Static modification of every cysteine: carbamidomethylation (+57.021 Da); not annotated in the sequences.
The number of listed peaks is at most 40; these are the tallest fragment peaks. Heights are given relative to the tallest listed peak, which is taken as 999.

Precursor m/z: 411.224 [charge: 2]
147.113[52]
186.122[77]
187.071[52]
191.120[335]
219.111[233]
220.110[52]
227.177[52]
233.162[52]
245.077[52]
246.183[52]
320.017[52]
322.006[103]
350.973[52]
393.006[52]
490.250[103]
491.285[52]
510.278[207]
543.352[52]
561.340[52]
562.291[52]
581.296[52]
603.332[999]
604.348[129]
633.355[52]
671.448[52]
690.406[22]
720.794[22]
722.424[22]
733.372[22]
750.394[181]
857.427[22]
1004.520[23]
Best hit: AFIDEVK [98%]
Mods: none; Calculated monoisotopic mass: 820.4331 Da; Explained intensity: 60%; Precursor neutral mass: 820.433 Da
Fragment matches:
147.113[52] "y1+"
186.122[77] "unassigned"
187.071[52] "unassigned"
191.120[335] "a2+"
219.111[233] "b2+"
220.110[52] "unassigned"
227.177[52] "unassigned"
233.162[52] "unassigned"
245.077[52] "internal-DE"
246.183[52] "y2+"
320.017[52] "unassigned"
322.006[103] "unassigned"
350.973[52] "unassigned"
393.006[52] "unassigned"
490.250[103] "y4+"
491.285[52] "unassigned"
510.278[207] "unassigned"
543.352[52] "unassigned"
561.340[52] "unassigned"
562.291[52] "unassigned"
581.296[52] "unassigned"
603.332[999] "y5+"
604.348[129] "unassigned"
633.355[52] "unassigned"
671.448[52] "unassigned"
690.406[22] "unassigned"
720.794[22] "unassigned"
722.424[22] "unassigned"
733.372[22] "y6-NH3+"
750.394[181] "y6+"
857.427[22] "unassigned"
1004.520[23] "unassigned"

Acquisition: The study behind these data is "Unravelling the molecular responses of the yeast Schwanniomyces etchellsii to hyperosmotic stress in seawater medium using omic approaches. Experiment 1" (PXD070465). Sample conditions: organism: Schwanniomyces etchellsii; strain: CECT 11406; material: yeast cells. Protease: trypsin. Instrument of acquisition: TripleTOF 6600+.